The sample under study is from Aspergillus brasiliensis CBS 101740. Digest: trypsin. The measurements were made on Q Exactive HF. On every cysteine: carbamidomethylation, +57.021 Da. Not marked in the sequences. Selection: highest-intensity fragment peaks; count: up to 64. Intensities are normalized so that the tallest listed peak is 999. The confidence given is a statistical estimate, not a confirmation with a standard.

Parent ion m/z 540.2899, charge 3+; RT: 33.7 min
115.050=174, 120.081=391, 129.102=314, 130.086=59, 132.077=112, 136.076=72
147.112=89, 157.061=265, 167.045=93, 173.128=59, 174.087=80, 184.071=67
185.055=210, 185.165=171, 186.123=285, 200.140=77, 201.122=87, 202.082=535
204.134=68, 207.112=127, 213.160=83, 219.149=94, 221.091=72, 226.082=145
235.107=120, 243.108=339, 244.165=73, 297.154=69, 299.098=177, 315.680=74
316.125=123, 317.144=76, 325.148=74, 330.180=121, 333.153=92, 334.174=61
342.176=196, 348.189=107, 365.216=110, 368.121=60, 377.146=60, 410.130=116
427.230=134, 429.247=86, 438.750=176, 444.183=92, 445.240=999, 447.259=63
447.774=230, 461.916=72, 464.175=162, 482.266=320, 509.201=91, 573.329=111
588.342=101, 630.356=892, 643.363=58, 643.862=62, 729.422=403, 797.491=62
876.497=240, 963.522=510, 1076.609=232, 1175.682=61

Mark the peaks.
147.11 [y1]; 204.13 [y2]; 348.19 [y4]; 445.24 [y5]; 573.33 [y6]; 630.36 [y7]; 315.68 [y7++]; 729.42 [y8]; 365.22 [y8++]; 876.50 [y9]; 438.75 [y9++]; 963.52 [y10]; 482.27 [y10++]; 1076.61 [y11]; 1175.68 [y12]; 588.34 [y12++]; 202.08 [b2]; 316.13 [b3]; 444.18 [b4]; 129.10 [y1-H2O]; 130.09 [y1-NH3]; 186.12 [y2-H2O]; 330.18 [y4-H2O]; 427.23 [y5-H2O]; 643.36 [y13-H2O++]; 643.86 [y13-NH3++]; 184.07 [b2-H2O]; 185.06 [b2-NH3]; 299.10 [b3-NH3]; 174.09 [a2]; 173.13 [LS-CO internal]; 185.17 [VL-CO internal]; 201.12 [LS internal]; 207.11 [SF-CO internal]; 213.16 [VL internal]; 235.11 [SF internal]; 243.11 [NQ internal]; 334.17 [SFV internal]; 342.18 [NQV internal]; 447.26 [VLSF internal]; 120.08 [immonium F]

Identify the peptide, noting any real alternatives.
SNNQVLSFVGKPGSGK, probability 99%

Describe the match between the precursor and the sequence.
Expected m/z 540.2898; deviation +0.2 ppm.

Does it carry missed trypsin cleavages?
No.

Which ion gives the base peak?
The peak at m/z 445.240 belongs to y5, i.e. the last 5 residues (PGSGK), charge 1+.